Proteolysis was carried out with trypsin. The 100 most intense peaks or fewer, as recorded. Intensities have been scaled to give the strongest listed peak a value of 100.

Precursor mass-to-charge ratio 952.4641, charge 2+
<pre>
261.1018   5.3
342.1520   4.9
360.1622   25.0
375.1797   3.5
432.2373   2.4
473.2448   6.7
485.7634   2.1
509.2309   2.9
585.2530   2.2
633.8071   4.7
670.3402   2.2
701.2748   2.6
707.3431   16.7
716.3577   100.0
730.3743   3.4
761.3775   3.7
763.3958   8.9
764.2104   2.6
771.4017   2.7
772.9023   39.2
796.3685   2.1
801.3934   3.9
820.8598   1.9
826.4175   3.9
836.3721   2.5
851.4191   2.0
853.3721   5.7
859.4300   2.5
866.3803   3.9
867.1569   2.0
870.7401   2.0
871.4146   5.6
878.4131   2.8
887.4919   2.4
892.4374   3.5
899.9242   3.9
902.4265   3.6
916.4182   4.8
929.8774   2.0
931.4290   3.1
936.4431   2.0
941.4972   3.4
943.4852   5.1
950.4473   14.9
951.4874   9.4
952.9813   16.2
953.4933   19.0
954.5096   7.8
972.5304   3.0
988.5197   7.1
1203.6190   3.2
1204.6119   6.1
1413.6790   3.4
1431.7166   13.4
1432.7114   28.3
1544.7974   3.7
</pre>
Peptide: EMVLPMNTGAEAVETALK (confidence 60%) or none of these (confidence 40%)
Identified fragments: 342.1520 (b3-H2O); 360.1622 (b3); 473.2448 (b4); 485.7634 (y10-H2O++); 707.3431 (y14-H2O++); 716.3577 (y14++); 772.9023 (y15++); 916.4182 (b8); 943.4852 (precursor-H2O++); 988.5197 (y10); 1203.6190 (y12); 1413.6790 (y14-H2O); 1431.7166 (y14); 1544.7974 (y15)